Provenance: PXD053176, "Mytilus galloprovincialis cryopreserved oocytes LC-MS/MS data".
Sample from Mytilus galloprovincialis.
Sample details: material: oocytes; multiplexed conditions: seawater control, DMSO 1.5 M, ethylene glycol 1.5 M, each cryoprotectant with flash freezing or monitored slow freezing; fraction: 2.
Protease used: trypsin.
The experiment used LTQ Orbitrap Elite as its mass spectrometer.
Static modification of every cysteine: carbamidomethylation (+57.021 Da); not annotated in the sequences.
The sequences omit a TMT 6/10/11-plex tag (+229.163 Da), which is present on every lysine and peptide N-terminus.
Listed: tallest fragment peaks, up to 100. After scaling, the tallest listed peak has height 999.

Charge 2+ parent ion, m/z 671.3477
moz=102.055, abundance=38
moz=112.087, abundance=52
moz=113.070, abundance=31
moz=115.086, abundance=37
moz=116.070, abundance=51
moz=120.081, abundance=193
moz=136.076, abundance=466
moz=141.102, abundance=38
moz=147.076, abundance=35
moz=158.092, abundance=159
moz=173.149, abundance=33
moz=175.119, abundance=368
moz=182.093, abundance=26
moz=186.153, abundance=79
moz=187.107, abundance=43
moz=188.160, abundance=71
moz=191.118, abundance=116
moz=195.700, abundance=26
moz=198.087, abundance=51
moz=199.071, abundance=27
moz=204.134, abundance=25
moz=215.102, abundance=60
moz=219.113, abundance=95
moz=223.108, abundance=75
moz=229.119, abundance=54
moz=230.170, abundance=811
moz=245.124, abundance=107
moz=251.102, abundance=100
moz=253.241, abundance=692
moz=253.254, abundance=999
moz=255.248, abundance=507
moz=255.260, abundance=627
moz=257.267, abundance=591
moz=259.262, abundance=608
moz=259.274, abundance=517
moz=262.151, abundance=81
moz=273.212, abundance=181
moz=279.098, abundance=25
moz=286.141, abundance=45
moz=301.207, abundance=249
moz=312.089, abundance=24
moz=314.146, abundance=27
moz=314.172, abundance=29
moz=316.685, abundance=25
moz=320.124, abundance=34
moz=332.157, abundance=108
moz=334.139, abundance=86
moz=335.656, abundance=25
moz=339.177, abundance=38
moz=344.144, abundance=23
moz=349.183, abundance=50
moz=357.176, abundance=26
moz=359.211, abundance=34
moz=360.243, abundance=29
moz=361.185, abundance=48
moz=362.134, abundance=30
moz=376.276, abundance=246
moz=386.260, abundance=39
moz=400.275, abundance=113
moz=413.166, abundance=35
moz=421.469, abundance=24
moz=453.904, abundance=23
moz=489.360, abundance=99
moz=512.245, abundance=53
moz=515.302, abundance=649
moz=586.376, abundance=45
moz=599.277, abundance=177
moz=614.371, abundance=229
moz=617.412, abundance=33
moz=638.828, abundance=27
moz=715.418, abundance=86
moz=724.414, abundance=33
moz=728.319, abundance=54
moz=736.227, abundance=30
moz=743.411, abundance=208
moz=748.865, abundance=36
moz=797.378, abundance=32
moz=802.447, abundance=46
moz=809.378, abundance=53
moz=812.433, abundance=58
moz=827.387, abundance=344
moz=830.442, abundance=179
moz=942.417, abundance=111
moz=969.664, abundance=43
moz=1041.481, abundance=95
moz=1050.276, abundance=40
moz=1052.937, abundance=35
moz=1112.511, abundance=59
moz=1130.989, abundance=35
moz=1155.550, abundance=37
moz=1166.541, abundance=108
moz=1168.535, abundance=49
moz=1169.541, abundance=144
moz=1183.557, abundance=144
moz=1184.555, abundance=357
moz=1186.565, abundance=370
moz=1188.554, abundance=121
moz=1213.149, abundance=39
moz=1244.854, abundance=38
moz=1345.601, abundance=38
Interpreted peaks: 175.119 -> y1 | 262.151 -> y2 | 349.183 -> y3 | 512.245 -> y4 | 599.277 -> y5 | 728.319 -> y6 | 827.387 -> y7 | 942.417 -> y8 | 1041.481 -> y9 | 301.207 -> b1 | 400.275 -> b2 | 515.302 -> b3 | 614.371 -> b4 | 743.411 -> b5 | 830.442 -> b6 | 158.092 -> y1-NH3 | 245.124 -> y2-NH3 | 332.157 -> y3-NH3 | 809.378 -> y7-H2O | 812.433 -> b6-H2O | 273.212 -> a1 | 586.376 -> a4 | 715.418 -> a5 | 802.447 -> a6 | 314.172 -> internal-VDV | 344.144 -> internal-DVE | 102.055 -> immonium E | 112.087 -> immonium R-NH3 | 136.076 -> immonium Y | 230.170 -> cleaved tag
Peptide: AVDVESYSSR (0.99)
Mods: only the fixed ones
Error: +2.5 ppm
Protein match: Pyruvate, water dikinase (MGAL_10B070705, A0A8B6C4S6)
Observed mass: 1340.681 Da